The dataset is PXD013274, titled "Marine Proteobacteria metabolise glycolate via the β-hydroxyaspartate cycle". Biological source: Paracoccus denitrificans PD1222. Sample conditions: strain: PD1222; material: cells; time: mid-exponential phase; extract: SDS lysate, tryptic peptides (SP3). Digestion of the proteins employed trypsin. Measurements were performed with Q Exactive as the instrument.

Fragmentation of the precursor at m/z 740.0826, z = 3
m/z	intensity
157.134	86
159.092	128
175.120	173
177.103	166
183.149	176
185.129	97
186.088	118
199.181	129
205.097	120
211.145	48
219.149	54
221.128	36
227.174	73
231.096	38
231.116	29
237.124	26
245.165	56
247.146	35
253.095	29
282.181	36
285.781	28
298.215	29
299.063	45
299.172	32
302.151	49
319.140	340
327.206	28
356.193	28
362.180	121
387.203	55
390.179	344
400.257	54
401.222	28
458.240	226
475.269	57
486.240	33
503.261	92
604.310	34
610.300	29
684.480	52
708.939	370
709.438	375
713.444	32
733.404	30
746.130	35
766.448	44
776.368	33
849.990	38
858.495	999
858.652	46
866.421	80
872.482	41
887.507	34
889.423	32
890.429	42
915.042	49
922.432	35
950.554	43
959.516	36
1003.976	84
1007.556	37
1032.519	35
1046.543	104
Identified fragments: 175.12 y1 +R, 684.48 y6, 400.26 y7++ +D, 708.94 y13++, 766.45 y14++ +D, 858.50 y16++ +PS, 915.04 y17++ +L, 950.55 y18++ +A, 205.10 b2 +GF, 319.14 b3 +N, 390.18 b4 +A, 503.26 b5 +L, 849.99 y16-NH3++, 486.24 b5-NH3, 177.10 a2, 362.18 a4, 475.27 a5, 157.13 int. AL-CO, 183.15 int. LP-CO, 185.13 int. AL, 186.09 int. NA, 199.18 int. LI-CO, 211.15 int. LP, 227.17 int. LI, 282.18 int. ALP, 299.17 int. NAL, 709.44 y13++ iso1
Peptide: GFNALPSDGPLPRPDLIIVAR
Estimated probability: 90%
Modified residues: none
Chemical formula: C101H164N28O28
Theoretical neutral mass: 2217.2270 Da
Share of listed intensity explained: 71%
Cleavages seen: 9 of 20
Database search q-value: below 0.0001
Taxon: Paracoccus denitrificans
Measured neutral mass: 2217.226 Da